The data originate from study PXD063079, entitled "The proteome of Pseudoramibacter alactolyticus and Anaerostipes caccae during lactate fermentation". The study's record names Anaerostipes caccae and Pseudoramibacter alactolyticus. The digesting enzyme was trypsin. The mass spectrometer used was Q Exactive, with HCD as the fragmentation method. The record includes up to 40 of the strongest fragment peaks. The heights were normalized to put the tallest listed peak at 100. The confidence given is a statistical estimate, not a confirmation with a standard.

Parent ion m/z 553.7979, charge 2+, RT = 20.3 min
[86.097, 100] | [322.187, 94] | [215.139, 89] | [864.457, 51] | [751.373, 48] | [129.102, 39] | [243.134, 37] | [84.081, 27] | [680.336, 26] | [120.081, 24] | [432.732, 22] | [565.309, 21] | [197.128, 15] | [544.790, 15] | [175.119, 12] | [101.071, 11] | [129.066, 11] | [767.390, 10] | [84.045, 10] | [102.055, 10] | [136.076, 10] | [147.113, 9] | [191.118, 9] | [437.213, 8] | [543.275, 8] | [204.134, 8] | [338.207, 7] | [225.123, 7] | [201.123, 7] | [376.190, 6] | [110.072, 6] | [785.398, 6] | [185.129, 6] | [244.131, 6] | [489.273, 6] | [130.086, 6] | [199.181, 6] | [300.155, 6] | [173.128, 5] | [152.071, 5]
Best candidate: EILADKDFR
Reliability: 0.99
Chemical formula: C49H79N13O16; Backbone bonds with an ion: 8 of 8
Explained peaks: y1 (175.119), y2 (322.187), y3 (437.213), y4 (565.309), y5 (680.336), y6 (751.373), y6 2+ (376.190), y7 (864.457), y7 2+ (432.732), y8 2+ (489.273), b2 (243.134), b7 (785.398), b2-H2O (225.123), b3-H2O (338.207), b7-H2O (767.390), a1 (102.055), a2 (215.139), precursor-H2O 2+ (544.790), internal LA (185.129), internal DK (244.131), internal LAD (300.155), imm E-H2O (84.045), imm K-NH3 (84.081), imm L/I (86.097), imm F (120.081)